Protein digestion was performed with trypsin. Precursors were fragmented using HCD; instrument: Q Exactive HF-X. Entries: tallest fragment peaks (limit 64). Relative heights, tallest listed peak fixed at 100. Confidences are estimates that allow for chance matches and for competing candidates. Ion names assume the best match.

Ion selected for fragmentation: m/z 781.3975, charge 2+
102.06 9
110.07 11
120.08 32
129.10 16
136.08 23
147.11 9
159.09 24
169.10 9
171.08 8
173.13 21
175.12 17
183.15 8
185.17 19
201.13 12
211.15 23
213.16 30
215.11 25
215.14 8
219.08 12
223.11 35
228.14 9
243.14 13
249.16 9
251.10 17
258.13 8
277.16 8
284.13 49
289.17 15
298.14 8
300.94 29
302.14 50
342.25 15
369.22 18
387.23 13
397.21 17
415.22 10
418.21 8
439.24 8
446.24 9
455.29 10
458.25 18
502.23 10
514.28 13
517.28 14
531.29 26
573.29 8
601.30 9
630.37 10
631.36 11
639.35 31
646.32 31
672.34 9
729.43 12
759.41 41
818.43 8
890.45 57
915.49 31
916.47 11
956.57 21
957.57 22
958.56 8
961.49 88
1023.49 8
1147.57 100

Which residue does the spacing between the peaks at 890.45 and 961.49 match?
The observed gap, 71.04, agrees with the residue mass of alanine (A), 71.04.

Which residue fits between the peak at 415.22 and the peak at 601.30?
The step is 186.08; tryptophan (W) has residue mass 186.08 and matches it.

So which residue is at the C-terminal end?
The residue is arginine (R).

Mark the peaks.
102.06 = Imm-E, 159.09 = Imm-W, 173.13 = int(SI-28), 175.12 = y1, 201.13 = int(SI), 215.11 = b2, 215.14 = int(IE-28), 243.14 = int(IE), 258.13 = int(WA), 284.13 = b3-18, 289.17 = y2, 302.14 = b3, 397.21 = b4-18, 415.22 = b4, 418.21 = y3, 502.23 = int(DSIW), 531.29 = y4, 601.30 = b5, 646.32 = y5, 672.34 = b6, 759.41 = y6, 890.45 = y7, 916.47 = b8, 961.49 = y8, 1147.57 = y9

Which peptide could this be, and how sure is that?
VDSIWAMIDIENR - high, 99%
Likely also present: VIIEVTEAAEQTVGGIVLANNAK [z=3] - 147.11 = y1, 213.16 = b2, 446.24 = y4, 455.29 = b4, 517.28 = y5, 630.37 = y6, 729.43 = y7, 956.57 = y10